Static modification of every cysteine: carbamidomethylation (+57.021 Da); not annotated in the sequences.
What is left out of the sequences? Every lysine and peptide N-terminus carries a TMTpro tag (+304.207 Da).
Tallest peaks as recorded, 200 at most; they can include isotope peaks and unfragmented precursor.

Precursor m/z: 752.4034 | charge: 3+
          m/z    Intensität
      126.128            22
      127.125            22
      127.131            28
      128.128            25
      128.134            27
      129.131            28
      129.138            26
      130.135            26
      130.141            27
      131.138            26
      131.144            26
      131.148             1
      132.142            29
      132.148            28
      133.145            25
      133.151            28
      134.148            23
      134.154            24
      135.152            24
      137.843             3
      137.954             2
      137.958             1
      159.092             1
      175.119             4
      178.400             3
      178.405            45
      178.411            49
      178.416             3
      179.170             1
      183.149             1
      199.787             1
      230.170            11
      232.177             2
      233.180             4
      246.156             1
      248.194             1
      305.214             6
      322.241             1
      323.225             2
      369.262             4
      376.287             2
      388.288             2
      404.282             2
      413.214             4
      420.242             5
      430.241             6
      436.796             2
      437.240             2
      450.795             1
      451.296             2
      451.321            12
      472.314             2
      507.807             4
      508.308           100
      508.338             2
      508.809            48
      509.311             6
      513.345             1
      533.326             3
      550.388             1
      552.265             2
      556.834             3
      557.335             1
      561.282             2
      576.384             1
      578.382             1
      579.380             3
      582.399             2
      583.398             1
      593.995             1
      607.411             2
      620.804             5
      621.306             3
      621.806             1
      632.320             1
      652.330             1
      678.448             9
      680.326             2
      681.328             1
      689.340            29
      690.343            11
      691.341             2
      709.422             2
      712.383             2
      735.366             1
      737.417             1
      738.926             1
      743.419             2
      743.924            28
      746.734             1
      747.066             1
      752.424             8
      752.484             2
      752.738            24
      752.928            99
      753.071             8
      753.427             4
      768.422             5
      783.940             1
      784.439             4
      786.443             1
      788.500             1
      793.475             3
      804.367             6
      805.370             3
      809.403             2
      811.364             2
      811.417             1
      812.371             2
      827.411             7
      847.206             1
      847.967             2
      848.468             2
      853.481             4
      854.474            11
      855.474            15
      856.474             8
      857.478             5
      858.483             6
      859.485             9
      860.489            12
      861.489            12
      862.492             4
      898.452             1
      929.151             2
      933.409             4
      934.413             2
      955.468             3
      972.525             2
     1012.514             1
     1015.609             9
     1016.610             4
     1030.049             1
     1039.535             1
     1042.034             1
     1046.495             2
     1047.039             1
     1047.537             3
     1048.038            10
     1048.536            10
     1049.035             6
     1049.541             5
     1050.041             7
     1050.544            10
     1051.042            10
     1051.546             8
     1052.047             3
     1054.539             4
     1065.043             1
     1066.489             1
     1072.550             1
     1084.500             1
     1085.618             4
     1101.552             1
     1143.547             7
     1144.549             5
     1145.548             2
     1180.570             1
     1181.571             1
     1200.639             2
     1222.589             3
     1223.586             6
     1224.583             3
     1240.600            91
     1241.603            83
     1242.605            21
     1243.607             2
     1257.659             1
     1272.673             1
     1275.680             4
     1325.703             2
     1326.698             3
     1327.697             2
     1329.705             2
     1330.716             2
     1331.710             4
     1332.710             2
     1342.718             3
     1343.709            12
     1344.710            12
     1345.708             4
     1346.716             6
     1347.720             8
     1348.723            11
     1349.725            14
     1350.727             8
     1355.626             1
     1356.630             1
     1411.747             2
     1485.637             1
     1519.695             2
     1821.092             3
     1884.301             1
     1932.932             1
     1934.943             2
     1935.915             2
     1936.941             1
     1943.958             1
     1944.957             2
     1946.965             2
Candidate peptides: {"KYDPPLEDGAMPSAR": "very strong"}
Modifications: only the fixed ones; Molecular formula: C87[13C]14H161N21[15N]4O30S; Monoisotopic mass: 2254.1913 Da; Precursor mass error: -1.3 ppm; Matched intensity: 57%; Bond coverage: 13 of 14; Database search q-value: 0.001; Organism: Homo sapiens; Neutral mass: 2254.188 Da
Ion assignments: 175.12 = y1, 246.16 = y2, 430.24 = y4, 561.28 = y5, 632.32 = y6, 689.34 = y7, 804.37 = y8, 933.41 = y9, 1046.50 = y10, 1143.55 = y11, 1240.60 = y12, 620.80 = y12 2+, 1355.63 = y13, 369.26 = b1 2+, 450.80 = b2 2+, 1015.61 = b3, 508.31 = b3 2+, 556.83 = b4 2+, 783.94 = b8 2+, 847.97 = b10 2+, 413.21 = y4-NH3, 1222.59 = y12-H2O, 746.73 = p-NH3 3+, 437.24 = int. PPLE, 552.27 = int. PPLED, 305.21 = cleaved tag, 126.13 = tag reporter, 127.13 = tag reporter, 127.13 = tag reporter, 128.13 = tag reporter, 128.13 = tag reporter, 129.13 = tag reporter, 129.14 = tag reporter, 130.14 = tag reporter, 130.14 = tag reporter, 131.14 = tag reporter, 131.14 = tag reporter, 131.15 = tag reporter, 132.14 = tag reporter, 132.15 = tag reporter, 133.15 = tag reporter, 133.15 = tag reporter, 134.15 = tag reporter, 134.15 = tag reporter, 135.15 = tag reporter, 508.81 = b3 2+ iso1, 509.31 = b3 2+ iso2, 557.34 = b4 2+ iso1, 621.31 = y12 2+ iso1, 621.81 = y12 2+ iso2, 690.34 = y7 iso1, 691.34 = y7 iso2, 747.07 = p-NH3 3+ iso1, 805.37 = y8 iso1, 848.47 = b10 2+ iso1, 934.41 = y9 iso1, 1016.61 = b3 iso1, 1144.55 = y11 iso1, 1145.55 = y11 iso2, 1241.60 = y12 iso1, 1242.61 = y12 iso2, 1243.61 = y12 iso3, 1356.63 = y13 iso1

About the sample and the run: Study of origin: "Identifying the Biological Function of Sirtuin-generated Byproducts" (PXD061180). Derived from Homo sapiens. Experimental condition: strain: HCT116; material: cell lysate; extract: soluble fraction after 48-58 °C heat gradient; multiplexed treatments: water control, O-acetyl-ADP-ribose, ADP-ribose, nicotinamide, NAD, AMP (1 mM each). Digestion of the proteins employed trypsin. MS2 spectra: HCD, acquired on Orbitrap Fusion Lumos.